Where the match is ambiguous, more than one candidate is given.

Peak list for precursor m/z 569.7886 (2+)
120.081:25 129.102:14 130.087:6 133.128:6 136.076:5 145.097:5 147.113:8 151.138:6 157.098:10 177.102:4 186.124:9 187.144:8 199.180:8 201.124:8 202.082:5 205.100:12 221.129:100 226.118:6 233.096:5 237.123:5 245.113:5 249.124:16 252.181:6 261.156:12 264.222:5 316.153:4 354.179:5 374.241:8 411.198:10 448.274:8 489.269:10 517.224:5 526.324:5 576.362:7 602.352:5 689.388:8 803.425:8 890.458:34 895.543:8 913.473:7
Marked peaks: y1 +K at 147.113; y2 +N at 261.156; y3 +L at 374.241; y4 +D at 489.269; y5 +L at 602.352; y6 +S at 689.388; y7 +N at 803.425; y8 +S at 890.458; b2 +TF at 249.124; y1-H2O at 129.102; y1-NH3 at 130.087; a2 at 221.129; internal SL at 201.124; internal SN at 202.082; internal SLD at 316.153; imm(F) at 120.081
First choice: TFSNSLDLNK, 0.99
PTMs: none; Precursor error: -3.5 ppm; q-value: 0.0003; Protein: Transcription termination factor 1, mitochondrial (MTERF1, Q99551); Residues: 203-212; Residues whose order the peaks leave open: T1-F2

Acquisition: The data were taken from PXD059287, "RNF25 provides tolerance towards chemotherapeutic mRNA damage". The analysed material came from Homo sapiens. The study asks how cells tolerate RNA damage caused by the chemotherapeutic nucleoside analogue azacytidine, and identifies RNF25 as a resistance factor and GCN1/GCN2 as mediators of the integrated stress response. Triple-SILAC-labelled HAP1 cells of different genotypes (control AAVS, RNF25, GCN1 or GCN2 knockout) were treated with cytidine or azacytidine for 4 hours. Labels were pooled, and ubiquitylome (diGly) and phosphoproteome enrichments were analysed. Recorded for this sample: strain: HAP1; material: cells; dose: 5 µM; time: 4 hours; extract: diGly (ubiquitin remnant) peptide enrichment. Cleavage enzyme: trypsin. Spectra were acquired by HCD fragmentation; the instrument was Q Exactive Plus.